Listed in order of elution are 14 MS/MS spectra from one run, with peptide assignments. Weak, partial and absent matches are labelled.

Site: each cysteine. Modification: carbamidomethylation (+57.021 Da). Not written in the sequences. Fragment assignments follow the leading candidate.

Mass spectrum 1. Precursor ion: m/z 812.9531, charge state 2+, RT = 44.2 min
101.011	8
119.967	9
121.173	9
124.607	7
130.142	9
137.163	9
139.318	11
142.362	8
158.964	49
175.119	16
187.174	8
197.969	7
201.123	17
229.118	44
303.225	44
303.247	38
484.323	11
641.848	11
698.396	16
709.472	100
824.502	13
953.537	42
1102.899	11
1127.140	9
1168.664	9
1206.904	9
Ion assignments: 175.119 (y1+); 484.323 (y4+); 709.472 (y6+); 824.502 (y7+); 953.537 (y8+); 641.848 (y11++); 698.396 (y12++); 229.118 (b2+); 201.123 (a2+)
Top hit: VELDTIEDPKPLVR via the M+1 peak [99%]
PTMs: none; Calculated monoisotopic mass: 1622.8879 Da; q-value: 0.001; Residues whose order the peaks leave open: V1-E2, D4-I6, P9-K10, P11-V13

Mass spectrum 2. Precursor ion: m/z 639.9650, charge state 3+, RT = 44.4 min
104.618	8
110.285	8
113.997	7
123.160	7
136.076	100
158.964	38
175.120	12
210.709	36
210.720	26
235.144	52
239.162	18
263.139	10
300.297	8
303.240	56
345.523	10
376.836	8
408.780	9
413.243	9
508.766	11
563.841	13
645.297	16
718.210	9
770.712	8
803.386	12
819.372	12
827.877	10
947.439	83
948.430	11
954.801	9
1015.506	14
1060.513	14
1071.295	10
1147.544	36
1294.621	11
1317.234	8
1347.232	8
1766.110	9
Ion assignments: 175.120 (y1+); 819.372 (y6+); 947.439 (y8+); 1060.513 (y9+); 1147.544 (y10+); 1294.621 (y11+); 827.877 (y15++); 263.139 (b2+); 235.144 (a2+); 136.076 (immonium Y)
Top hit: VYSDSAFSLGAYEQSHR via the M+1 peak [90%]
PTMs: none; Calculated monoisotopic mass: 1915.8701 Da; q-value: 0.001; Residues whose order the peaks leave open: V1-Y2, S3-A6, G10-A11, Y12-H16

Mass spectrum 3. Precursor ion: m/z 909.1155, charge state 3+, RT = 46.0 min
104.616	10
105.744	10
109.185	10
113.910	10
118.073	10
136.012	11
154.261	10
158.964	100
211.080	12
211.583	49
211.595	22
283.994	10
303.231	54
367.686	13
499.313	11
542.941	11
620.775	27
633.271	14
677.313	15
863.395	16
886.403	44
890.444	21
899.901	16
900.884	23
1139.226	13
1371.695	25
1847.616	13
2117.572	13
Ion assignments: 1371.695 (y11+); 620.775 (b10++); 677.313 (b11++); 633.271 (b5-NH3+)
Top hit: SYENRPNNQHLPLIWSDQPPYR via the M+1 peak [60%] or something else [40%]

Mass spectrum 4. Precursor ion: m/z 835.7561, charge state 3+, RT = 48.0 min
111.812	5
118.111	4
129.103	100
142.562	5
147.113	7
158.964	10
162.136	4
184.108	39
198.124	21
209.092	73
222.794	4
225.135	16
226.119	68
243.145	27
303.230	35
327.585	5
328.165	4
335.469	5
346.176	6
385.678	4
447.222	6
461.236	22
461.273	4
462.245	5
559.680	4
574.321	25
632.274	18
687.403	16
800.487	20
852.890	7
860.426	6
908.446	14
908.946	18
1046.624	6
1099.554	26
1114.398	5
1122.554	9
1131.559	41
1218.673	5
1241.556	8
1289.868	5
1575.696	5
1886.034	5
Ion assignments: 147.113 (y1+); 461.236 (y4+); 574.321 (y5+); 687.403 (y6+); 800.487 (y7+); 1046.624 (y9+); 1218.673 (y11+); 908.446 (y16++); 1131.559 (y20++); 243.145 (b2+); 462.245 (b8++); 852.890 (b15++); 129.103 (y1-H2O+); 1099.554 (y20-CH4SO++); 1122.554 (y20-H2O++); 225.135 (b2-H2O+); 226.119 (b2-NH3+); 328.165 (int PTF-H2O); 346.176 (int PTF); 447.222 (int PTFT); 908.946 (y16++ M+1)
Top hit: NKPTFTPHM[+15.9949]DTGDFVIIINAEK via the M+1 peak [90%]
PTMs: oxidation on M9; Calculated monoisotopic mass: 2503.2417 Da; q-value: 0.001; Residues whose order the peaks leave open: N1-K2, P3-T6, P7-H8, M9-T11, G12-D13, F14-V15, N19-E21

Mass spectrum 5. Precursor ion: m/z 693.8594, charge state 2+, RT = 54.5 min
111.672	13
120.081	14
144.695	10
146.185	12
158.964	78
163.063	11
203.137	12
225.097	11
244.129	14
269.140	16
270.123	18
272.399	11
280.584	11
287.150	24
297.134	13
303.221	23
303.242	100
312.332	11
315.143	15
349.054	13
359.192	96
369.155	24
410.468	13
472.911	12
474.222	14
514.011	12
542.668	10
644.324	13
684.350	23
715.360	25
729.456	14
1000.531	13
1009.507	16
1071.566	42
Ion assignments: 359.192 (y3+); 474.222 (y4+); 644.324 (y6+); 715.360 (y7+); 1000.531 (y10+); 1071.566 (y11+); 315.143 (b2+); 244.129 (y2-H2O+); 297.134 (b2-H2O+); 369.155 (b3-NH3+); 1009.507 (b10-H2O+); 287.150 (a2+); 684.350 (p-H2O++)
Top hit: QWAATLAGLDPDK via the M+1 peak [99%]
PTMs: none; Calculated monoisotopic mass: 1384.6987 Da; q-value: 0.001; Residues whose order the peaks leave open: Q1-W2, A4-L6, G8-L9, P11-K13

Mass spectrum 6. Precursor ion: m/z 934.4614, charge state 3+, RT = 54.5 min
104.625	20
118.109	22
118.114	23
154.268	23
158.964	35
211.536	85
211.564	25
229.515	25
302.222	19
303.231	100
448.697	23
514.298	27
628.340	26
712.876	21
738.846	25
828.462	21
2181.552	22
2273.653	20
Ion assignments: 514.298 (y4+); 628.340 (y5+); 828.462 (y7+)
Top hit: DSSAAAEATNALIANQNQTTTVNPELR via the M+1 peak [55%] or something else [45%]

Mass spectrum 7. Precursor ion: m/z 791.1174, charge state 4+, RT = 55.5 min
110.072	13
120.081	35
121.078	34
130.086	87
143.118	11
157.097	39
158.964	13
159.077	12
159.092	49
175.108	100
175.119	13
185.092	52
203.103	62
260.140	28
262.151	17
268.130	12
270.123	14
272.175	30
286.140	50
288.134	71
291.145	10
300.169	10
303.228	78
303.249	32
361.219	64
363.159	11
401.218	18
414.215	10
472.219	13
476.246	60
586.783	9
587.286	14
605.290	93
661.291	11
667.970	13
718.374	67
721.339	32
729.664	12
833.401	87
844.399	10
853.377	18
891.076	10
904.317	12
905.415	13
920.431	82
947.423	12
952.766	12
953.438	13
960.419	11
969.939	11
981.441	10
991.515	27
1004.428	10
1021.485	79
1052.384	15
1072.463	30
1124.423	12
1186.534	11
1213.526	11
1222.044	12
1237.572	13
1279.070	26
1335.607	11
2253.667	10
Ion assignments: 175.119 (y1+); 262.151 (y2+); 361.219 (y3+); 476.246 (y4+); 605.290 (y5+); 718.374 (y6+); 833.401 (y7+); 920.431 (y8+); 1021.485 (y9+); 1072.463 (y19++); 1279.070 (y22++); 1335.607 (y23++); 952.766 (y24+++); 203.103 (b2+); 185.092 (b2-H2O+); 286.140 (b3-H2O+); 472.219 (b4-H2O+); 953.438 (b16-H2O++); 175.108 (a2+); 260.140 (int TW-CO); 270.123 (int TW-H2O); 272.175 (int WI-CO); 288.134 (int TW); 300.169 (int WI); 401.218 (int TWI); 414.215 (int IWN); 110.072 (immonium H); 120.081 (immonium F); 159.092 (immonium W)
Top hit: TTTWIWNLHANAHDFDSQTSDLEDVSR via the M+2 peak [99%]
PTMs: none; Calculated monoisotopic mass: 3158.4330 Da; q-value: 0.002; Residues whose order the peaks leave open: W6-L8, H9-Q18

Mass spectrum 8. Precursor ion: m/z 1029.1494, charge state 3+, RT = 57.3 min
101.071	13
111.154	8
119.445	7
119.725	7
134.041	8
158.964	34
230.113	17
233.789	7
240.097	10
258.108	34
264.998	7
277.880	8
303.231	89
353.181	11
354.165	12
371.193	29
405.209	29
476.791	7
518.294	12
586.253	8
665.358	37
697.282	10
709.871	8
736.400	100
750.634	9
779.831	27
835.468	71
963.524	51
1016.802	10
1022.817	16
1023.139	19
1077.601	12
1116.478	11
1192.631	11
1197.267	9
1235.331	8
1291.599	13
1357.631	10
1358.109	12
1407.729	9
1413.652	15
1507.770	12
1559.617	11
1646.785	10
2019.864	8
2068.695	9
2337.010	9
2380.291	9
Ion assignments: 405.209 (y3+); 518.294 (y4+); 665.358 (y5+); 736.400 (y6+); 835.468 (y7+); 963.524 (y8+); 1507.770 (y14+); 1291.599 (y23++); 1413.652 (y25++); 258.108 (b2+); 371.193 (b3+); 240.097 (b2-H2O+); 353.181 (b3-H2O+); 354.165 (b3-NH3+); 586.253 (b5-NH3+); 1559.617 (b13-NH3+); 779.831 (b13-H2O++); 1116.478 (b20-NH3++); 101.071 (a1+); 230.113 (a2+); 1022.817 (p-NH3+++)
Top hit: QELMTEYQAHETDTGSADLQVAFLTER via the M+2 peak [90%]
PTMs: none; Calculated monoisotopic mass: 3082.4190 Da; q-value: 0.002; Residues whose order the peaks leave open: Q1-E2, T5-D13, T14-L19, T25-R27

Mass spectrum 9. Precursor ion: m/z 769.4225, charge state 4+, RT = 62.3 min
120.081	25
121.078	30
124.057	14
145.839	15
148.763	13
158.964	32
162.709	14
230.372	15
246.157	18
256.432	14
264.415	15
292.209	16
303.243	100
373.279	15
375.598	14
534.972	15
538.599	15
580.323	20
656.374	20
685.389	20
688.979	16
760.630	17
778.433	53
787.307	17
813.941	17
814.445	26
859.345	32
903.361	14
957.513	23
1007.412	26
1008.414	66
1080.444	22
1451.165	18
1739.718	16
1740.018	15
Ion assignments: 246.157 (y2+); 656.374 (y6+); 685.389 (y13++); 778.433 (y14++); 813.941 (y15++); 957.513 (y18++); 580.323 (b11++); 120.081 (immonium F); 814.445 (y15++ M+1)
Top hit: LNHHLAGLFGVSSLAWAGHLVHVAIPEAR via the M+2 peak [60%] or something else [40%]

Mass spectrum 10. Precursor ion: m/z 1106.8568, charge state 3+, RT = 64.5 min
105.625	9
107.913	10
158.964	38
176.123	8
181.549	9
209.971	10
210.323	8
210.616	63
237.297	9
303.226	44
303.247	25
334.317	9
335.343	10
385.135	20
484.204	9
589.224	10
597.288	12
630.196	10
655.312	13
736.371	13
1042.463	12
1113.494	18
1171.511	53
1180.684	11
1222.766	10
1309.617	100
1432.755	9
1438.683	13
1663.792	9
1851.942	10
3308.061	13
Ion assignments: 736.371 (y6+); 1113.494 (y9+); 1309.617 (y11+); 655.312 (y11++); 1042.463 (b10+); 1171.511 (b11+); 385.135 (int PGDD); 484.204 (int PGDDV); 597.288 (int PGDDVL)
Top hit: IYHWDGAGAAEPGDDVLLQPVFDDNGNYIR via the M+1 peak [60%] or something else [40%]

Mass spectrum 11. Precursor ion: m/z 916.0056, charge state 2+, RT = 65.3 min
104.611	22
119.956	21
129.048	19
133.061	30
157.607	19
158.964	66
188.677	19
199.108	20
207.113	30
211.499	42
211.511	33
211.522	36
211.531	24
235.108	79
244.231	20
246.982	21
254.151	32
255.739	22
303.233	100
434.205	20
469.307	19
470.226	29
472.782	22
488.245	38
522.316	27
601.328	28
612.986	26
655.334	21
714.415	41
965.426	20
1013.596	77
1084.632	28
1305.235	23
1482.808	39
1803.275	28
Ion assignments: 488.245 (y4+); 601.328 (y5+); 714.415 (y6+); 1013.596 (y9+); 1084.632 (y10+); 1482.808 (y14+); 235.108 (b2+); 207.113 (a2+); 470.226 (int PTAEA)
Top hit: AYLPTAEAVTVLLPTDR via the M+1 peak [90%]
PTMs: none; Calculated monoisotopic mass: 1828.9935 Da; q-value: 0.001; Residues whose order the peaks leave open: A1-Y2, P4-E7, V9-V11, P14-R17

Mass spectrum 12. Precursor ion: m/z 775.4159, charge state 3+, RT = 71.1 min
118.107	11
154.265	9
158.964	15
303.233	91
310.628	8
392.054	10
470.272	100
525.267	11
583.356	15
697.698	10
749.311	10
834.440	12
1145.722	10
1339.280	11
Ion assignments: 470.272 (y4+); 583.356 (y5+); 834.440 (y15++); 525.267 (b5-H2O+)
Top hit: DQVSLIPFQGENAEVLLPPTR via the M+1 peak [60%] or something else [40%]

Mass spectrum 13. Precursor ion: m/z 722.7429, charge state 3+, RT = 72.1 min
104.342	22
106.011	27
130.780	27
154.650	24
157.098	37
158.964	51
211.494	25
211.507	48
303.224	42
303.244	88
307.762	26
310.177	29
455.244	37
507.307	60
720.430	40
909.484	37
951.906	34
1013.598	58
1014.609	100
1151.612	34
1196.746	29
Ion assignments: 310.177 (y2+); 720.430 (y6+); 1013.598 (y9+); 507.307 (y9++); 909.484 (b8+); 455.244 (b8++); 1151.612 (b10+); 157.098 (a2+); 1014.609 (y9+ M+1)
Top hit: SPIDLVHFIEPPVPSLIYK via the M+2 peak [60%] or something else [40%]

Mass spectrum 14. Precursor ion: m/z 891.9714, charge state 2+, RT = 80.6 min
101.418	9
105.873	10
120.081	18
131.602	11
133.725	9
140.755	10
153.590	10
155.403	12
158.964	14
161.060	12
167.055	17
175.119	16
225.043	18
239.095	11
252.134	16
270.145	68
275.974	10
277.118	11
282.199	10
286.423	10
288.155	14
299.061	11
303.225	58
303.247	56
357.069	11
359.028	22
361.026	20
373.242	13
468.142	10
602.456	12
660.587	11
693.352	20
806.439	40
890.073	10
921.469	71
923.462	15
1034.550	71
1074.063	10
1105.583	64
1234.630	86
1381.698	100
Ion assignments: 175.119 (y1+); 693.352 (y5+); 806.439 (y6+); 921.469 (y7+); 1034.550 (y8+); 1105.583 (y9+); 1234.630 (y10+); 1381.698 (y11+); 288.155 (b3+); 270.145 (b3-H2O+); 277.118 (int FE); 120.081 (immonium F)
Top hit: LSSLFEAIDLFEIER via the M+1 peak [99%]
PTMs: none; Calculated monoisotopic mass: 1780.9247 Da; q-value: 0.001; Residues whose order the peaks leave open: L1-S3, F11-E14

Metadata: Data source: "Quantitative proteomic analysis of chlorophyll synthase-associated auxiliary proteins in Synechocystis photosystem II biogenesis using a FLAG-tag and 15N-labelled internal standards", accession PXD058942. The sample was obtained from Synechocystis sp. PCC 6803. The study examines how chlorophyll synthase (ChlG) associates with Ycf39 and the high-light-inducible proteins HliC and HliD during photosystem II biogenesis in Synechocystis. FLAG-tagged ChlG complexes were pulled down from thylakoid membranes and quantified by mass spectrometry against 15N-labelled artificial protein standards. The deposited runs are two replicate pulldowns from the HliC knock-out strain after a shift to high light. Thylakoid membranes solubilized with dodecyl-maltoside and glycol-diosgenin; anti-FLAG immunoaffinity purification of FLAG-ChlG; eluate spiked with 15N-labelled concatenated peptide standard; Lys-C/trypsin digestion; LC-MS/MS on Q Exactive HF. The sample: strain: FLAG-ChlG/ΔchlG/ΔhliC; genotype: FLAG-tagged ChlG, chlG deletion, hliC knockout; material: thylakoid membranes; treatment: high light (300 µmol photons m-2 s-1); time: 2 h high light; medium: BG11; extract: anti-FLAG pulldown of FLAG-ChlG complexes. Protein digestion was performed with trypsin. MS instrument: Q Exactive HF.